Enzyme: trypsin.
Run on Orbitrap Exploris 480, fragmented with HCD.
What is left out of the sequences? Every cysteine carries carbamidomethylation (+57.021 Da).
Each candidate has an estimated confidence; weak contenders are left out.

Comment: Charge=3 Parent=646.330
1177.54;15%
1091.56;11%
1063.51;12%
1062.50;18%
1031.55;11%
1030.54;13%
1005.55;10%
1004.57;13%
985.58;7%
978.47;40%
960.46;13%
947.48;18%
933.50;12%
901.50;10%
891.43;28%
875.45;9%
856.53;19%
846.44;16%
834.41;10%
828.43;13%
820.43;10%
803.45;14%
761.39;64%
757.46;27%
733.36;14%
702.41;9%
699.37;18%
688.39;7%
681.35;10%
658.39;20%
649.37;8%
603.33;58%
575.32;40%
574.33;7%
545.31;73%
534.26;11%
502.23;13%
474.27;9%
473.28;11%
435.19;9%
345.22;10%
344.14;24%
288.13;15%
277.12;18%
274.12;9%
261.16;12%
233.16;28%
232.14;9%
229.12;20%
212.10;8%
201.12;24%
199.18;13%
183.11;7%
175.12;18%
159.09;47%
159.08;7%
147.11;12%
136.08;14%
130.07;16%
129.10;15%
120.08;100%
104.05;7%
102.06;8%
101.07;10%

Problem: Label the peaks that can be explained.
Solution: 175.12: y1, 232.14: y2, 345.22: y3, 473.28: y4, 733.36: y6, 834.41: y7, 891.43: y8, 978.47: y9, 1091.56: y10, 699.37: b7, 846.44: b8, 960.46: y9-H2O, 681.35: b7-H2O, 828.43: b8-H2O, 101.07: a1, 102.06: imm. E, 104.05: imm. M, 120.08: imm. F

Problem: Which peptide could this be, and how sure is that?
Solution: QLGGETLFLSGTEMQLGR
Estimated confidence: 0.99
Other contenders: -
Probably co-isolated: GTFEVVLPPFGK/2 at m/z 645.86, with 147.11: y1, 159.08: b2, 435.19: b4, 534.26: b5, 545.31: y5, 658.39: y6, 757.46: y7